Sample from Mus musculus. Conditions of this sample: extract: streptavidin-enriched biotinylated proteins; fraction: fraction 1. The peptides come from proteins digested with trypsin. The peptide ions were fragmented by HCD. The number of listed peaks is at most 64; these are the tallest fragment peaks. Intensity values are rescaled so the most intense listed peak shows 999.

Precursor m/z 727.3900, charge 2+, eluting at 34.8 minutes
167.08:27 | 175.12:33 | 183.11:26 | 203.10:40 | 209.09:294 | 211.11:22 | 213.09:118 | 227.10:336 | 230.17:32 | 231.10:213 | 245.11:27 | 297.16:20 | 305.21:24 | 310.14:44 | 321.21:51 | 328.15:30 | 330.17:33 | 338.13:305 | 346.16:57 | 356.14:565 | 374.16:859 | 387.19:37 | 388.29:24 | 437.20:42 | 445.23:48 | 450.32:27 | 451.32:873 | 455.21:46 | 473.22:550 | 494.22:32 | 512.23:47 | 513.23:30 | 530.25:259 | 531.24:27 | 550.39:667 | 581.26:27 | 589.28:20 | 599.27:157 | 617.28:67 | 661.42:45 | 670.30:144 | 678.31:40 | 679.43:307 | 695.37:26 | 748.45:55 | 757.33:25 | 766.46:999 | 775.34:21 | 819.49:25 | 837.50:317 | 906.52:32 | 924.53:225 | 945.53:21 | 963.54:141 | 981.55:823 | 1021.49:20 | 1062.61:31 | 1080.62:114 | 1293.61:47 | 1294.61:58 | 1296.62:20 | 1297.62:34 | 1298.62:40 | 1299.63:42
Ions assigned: 451.32 [y(1) +K[TMTpro]], 550.39 [y(2) +V], 679.43 [y(3) +E], 766.46 [y(4) +S], 837.50 [y(5) +A], 924.53 [y(6) +S], 981.55 [y(7) +G], 1080.62 [y(8) +V], 245.11 [b(2) +[Acetyl]-TT], 374.16 [b(3) +E], 473.22 [b(4) +V], 530.25 [b(5) +G], 617.28 [b(6) +S], 775.34 [b(8) +AS], 661.42 [y(3)-H2O], 748.45 [y(4)-H2O], 819.49 [y(5)-H2O], 906.52 [y(6)-H2O], 963.54 [y(7)-H2O], 1062.61 [y(8)-H2O], 227.10 [b(2)-H2O], 356.14 [b(3)-H2O], 455.21 [b(4)-H2O], 512.23 [b(5)-H2O], 599.27 [b(6)-H2O], 670.30 [b(7)-H2O], 757.33 [b(8)-H2O], 346.16 [a(3)], 445.23 [a(4)], 589.28 [a(6)], 203.10 [internal TE-CO], 213.09 [internal TE-H2O], 231.10 [internal TE], 330.17 [internal TEV], 387.19 [internal TEVG], 305.21 [tag ion]
Peptide call: [Acetyl]-TTEVGSASEVK[TMTpro] 99%
Chemical formula: C55[13C]7H105N13[15N]2O24 | Calculated mass: 1452.7632 Da | Bonds covered: 9 of 10 | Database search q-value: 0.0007 | Measured neutral mass: 1452.765 Da